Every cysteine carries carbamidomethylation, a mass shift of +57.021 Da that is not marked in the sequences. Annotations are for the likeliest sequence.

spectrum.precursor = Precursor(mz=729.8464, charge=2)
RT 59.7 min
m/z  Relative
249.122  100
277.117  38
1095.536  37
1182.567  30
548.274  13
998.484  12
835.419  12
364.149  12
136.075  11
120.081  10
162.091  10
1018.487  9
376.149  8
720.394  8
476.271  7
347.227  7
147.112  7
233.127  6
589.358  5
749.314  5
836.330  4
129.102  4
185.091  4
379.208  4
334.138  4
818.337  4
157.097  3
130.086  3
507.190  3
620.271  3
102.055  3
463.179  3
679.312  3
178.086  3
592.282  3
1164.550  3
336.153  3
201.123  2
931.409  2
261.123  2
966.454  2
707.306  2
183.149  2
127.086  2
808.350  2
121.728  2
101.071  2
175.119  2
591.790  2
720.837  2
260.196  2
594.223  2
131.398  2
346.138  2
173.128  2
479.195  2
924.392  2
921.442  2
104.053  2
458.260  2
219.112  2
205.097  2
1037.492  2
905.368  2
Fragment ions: y1 +K = 147.112, y2 +I = 260.196, y3 +S = 347.227, y4 +E = 476.271, y5 +L = 589.358, y6 +M = 720.394, y7 +D = 835.419, y8 +Y = 998.484, y9 +P = 1095.536, y9++ = 548.274, y10 +S = 1182.567, y10++ = 591.790, b2 +(+26.02)-SY = 277.117, b3 +S = 364.149, y1-H2O = 129.102, y1-NH3 = 130.086, y4-H2O = 458.260, y10-H2O = 1164.550, b3-H2O = 346.138, a2 = 249.122, a3 = 336.153, parent-H2O++ = 720.837, SP-CO internal = 157.097, SI-CO internal = 173.128, SP internal = 185.091, SI internal = 201.123, PY-CO internal = 233.127, PY internal = 261.123, PYD internal = 376.149, SPYD internal = 463.179, PYDM internal = 507.190, PYDML internal = 620.271, PYDMLE internal = 749.314, imm. E = 102.055, imm. M = 104.053, imm. Y = 136.075
Assignment: (+26.02)-SYSPYDMLESIK
Chance of being right: 55%
Other possibilities: other (45%)

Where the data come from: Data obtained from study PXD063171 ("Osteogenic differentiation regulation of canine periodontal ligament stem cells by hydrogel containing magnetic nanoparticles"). This sample is of Canis lupus lupus origin. Digestion was done with trypsin. Data acquired on Q Exactive.